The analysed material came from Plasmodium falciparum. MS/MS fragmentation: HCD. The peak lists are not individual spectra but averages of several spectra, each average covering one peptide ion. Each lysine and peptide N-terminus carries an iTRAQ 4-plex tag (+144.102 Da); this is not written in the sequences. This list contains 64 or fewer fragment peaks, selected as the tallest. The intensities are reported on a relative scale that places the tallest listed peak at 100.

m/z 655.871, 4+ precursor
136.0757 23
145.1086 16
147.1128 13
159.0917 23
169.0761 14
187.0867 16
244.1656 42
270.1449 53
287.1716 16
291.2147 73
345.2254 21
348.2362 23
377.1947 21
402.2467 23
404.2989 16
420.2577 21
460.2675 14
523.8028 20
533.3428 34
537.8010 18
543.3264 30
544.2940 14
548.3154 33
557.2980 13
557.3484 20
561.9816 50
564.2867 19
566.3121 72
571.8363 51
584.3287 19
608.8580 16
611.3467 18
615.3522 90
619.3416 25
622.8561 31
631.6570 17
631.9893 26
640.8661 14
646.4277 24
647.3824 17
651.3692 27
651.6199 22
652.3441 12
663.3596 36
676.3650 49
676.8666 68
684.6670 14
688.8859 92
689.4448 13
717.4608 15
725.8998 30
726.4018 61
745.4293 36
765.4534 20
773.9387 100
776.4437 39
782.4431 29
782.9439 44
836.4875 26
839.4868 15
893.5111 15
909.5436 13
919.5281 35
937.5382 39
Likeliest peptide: RVFAFATHGLFSGPAIDRIEK
Confidence in the match: 99%
Other contenders: none close
Chemical formula: C116[13C]6H190N32[15N]2O30
Assigned peaks:
  291.21 y1 +K
  420.26 y2 +E
  533.34 y3 +I
  689.44 y4 +R
  345.23 y4 2+
  543.33 y8 2+
  571.84 y9 2+ +G
  615.35 y10 2+ +S
  688.89 y11 2+ +F
  745.43 y12 2+ +L
  773.94 y13 2+ +G
  561.98 y14 3+ +H
  619.34 y16 3+ +AT
  765.45 b5
  836.49 b6 +A
  937.54 b7 +T
  537.80 b8 2+ +H
  566.31 b9 2+ +G
  622.86 b10 2+ +L
  402.25 y2-H2O
  919.53 b7-H2O
  460.27 b7-H2O 2+
  909.54 a7
  651.37 parent-H2O 4+
  651.62 parent-NH3 4+
  145.11 tag ion